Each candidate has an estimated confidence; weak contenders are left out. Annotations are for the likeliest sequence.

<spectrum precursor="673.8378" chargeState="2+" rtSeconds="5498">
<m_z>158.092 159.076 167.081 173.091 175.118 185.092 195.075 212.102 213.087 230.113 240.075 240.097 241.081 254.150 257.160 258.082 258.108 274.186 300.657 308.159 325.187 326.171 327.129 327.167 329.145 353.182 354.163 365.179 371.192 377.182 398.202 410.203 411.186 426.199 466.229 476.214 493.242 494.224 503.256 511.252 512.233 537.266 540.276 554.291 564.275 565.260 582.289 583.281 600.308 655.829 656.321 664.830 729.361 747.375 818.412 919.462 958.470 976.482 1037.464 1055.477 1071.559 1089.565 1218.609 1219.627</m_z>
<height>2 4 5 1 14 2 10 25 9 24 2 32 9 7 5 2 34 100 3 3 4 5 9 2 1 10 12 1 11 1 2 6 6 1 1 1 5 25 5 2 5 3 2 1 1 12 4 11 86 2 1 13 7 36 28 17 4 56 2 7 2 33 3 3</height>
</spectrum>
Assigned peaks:
175.118 → y1
274.186 → y2
503.256 → y5
300.657 → y6²⁺
818.412 → y8
919.462 → y9
976.482 → y10
1089.565 → y11
1218.609 → y12
258.108 → b2
371.192 → b3
158.092 → y1-NH3
257.160 → y2-NH3
1071.559 → y11-H2O
240.097 → b2-H2O
241.081 → b2-NH3
353.182 → b3-H2O
354.163 → b3-NH3
410.203 → b4-H2O
411.186 → b4-NH3
511.252 → b5-H2O
512.233 → b5-NH3
582.289 → b6-H2O
729.361 → b7-H2O
1055.477 → b11-H2O
230.113 → a2
664.830 → parent-H2O²⁺
159.076 → internal-GT
173.091 → internal-TA
212.102 → internal-PGG
327.129 → internal-PGGD
329.145 → internal-GGDV
377.182 → internal-GTAF
426.199 → internal-PGGDV
Leading candidate: QEIGTAFPGGDVR, probability 0.99
Theoretical neutral mass: 1345.6626 Da; Precursor error: -1.2 ppm; Share of listed intensity explained: 66%; Backbone bonds with an ion: 9 of 12; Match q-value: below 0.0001; From protein: Cell shape-determining protein MreB (mreB, Q9HVU0); Stretches of unproven order: A6-F7, G9-D11

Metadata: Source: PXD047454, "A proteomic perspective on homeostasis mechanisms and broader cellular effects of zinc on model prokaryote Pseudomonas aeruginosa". The material is from Pseudomonas aeruginosa PAO1. Sample conditions: material: cells; medium: M9 minimal medium; time: 16 h (mid-log phase). Digestion protease: trypsin. Analysis was carried out on Q Exactive.